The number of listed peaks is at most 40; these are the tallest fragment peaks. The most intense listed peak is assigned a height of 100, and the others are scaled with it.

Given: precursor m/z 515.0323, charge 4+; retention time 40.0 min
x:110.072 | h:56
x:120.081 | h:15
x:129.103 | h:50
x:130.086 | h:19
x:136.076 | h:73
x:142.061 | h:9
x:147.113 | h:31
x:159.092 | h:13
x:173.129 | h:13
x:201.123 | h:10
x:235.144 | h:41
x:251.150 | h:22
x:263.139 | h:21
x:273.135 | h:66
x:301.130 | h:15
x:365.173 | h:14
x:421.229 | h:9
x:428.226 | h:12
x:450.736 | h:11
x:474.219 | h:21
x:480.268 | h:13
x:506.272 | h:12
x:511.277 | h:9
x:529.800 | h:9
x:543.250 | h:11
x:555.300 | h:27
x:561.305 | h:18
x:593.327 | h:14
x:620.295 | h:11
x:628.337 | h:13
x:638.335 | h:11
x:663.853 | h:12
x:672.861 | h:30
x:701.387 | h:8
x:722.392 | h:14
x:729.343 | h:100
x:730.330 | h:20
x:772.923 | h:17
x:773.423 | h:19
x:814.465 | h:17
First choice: YVIHTVGPIARGHIN[Deamidated]GSHK
Conf.: almost certain, 98%
PTMs: deamidation on N15; Share of listed intensity explained: 55%; Backbone bonds with an ion: 9 of 18; From protein: ADP-ribose glycohydrolase MACROD2 (Macrod2, Q3UYG8); Observed mass: 2056.100 Da
Marked peaks: 147.113 -> y1; 428.226 -> y4; 543.250 -> y5; 672.861 -> y13(2+); 722.392 -> y14(2+); 772.923 -> y15(2+); 561.305 -> y16(3+); 421.229 -> y16(4+); 263.139 -> b2; 701.387 -> b13(2+); 129.103 -> y1-18; 130.086 -> y1-17; 638.335 -> y6-18; 663.853 -> y13-18(2+); 235.144 -> a2; 173.129 -> TV-28 internal; 201.123 -> TV internal; 251.150 -> IH internal; 110.072 -> imm H; 136.076 -> imm Y; 773.423 -> y15(2+)+i

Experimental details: The sample was obtained from Mus musculus. Sample details: strain: C57BL/10J; extract: SDS lysate, MED FASP LysC and trypsin digest. Digestion of the proteins employed trypsin. Instrument: Q Exactive HF, HCD.